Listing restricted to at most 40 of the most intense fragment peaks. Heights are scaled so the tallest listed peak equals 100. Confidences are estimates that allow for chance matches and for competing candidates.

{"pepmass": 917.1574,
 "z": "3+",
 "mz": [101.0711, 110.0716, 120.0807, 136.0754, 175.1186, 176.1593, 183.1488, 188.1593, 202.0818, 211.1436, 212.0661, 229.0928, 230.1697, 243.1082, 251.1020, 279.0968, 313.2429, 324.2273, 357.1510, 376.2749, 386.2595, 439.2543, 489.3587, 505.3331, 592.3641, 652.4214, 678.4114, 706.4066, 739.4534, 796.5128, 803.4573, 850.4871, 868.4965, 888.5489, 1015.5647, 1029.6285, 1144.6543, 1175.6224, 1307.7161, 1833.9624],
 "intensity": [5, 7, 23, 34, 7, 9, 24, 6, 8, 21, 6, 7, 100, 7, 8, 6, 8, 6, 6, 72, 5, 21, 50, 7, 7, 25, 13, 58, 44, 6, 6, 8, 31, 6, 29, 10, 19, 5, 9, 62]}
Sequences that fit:
1. NSFK[+229.1629]PILDYANNQFESYLK[+229.1629] | 99%
Modifications: a TMT 6/10/11-plex tag on K4 and a TMT 6/10/11-plex tag on K19; Precursor error: -0.9 ppm; Intensity explained: 84%; Bonds covered: 12 of 18; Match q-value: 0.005; From protein: Septin-type G domain-containing protein (NEMVEDRAFT_v1g130720, A7ST61); Residues: 100-118; Measured neutral mass: 2748.450 Da; Stretches of unproven order: N1-S2, F3-K4, A10-Q13
Fragment matches: 230.1697 is intact tag | 376.2749 is y1+ | 706.4066 is b4+ | 489.3587 is y2+ | 739.4534 is y4+ | 136.0754 is imm Y | 868.4965 is y5+ | 1015.5647 is y6+ | 652.4214 is y3+ | 183.1488 is int(PI-CO) | 120.0807 is imm F | 439.2543 is int(PILD) | 211.1436 is int(PI) | 1144.6543 is b8+ | 678.4114 is a4+ | 1029.6285 is b7+ | 1307.7161 is b9+ | 850.4871 is y5-H2O+ | 202.0818 is b2+ | 251.1020 is int(SY) | 243.1082 is int(NQ) | 229.0928 is int(NN) | 592.3641 is int(SFK[+229.1629]) | 505.3331 is int(FK[+229.1629]) | 357.1510 is int(NNQ) | 324.2273 is int(PIL) | 803.4573 is b5+ | 279.0968 is int(DY) | 101.0711 is imm Q

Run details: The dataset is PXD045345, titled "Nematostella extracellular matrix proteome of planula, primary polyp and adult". The sample was prepared from Nematostella vectensis. Sample conditions: material: decellularized mesoglea (extracellular matrix). For digestion, trypsin was used. MS instrument: Q Exactive.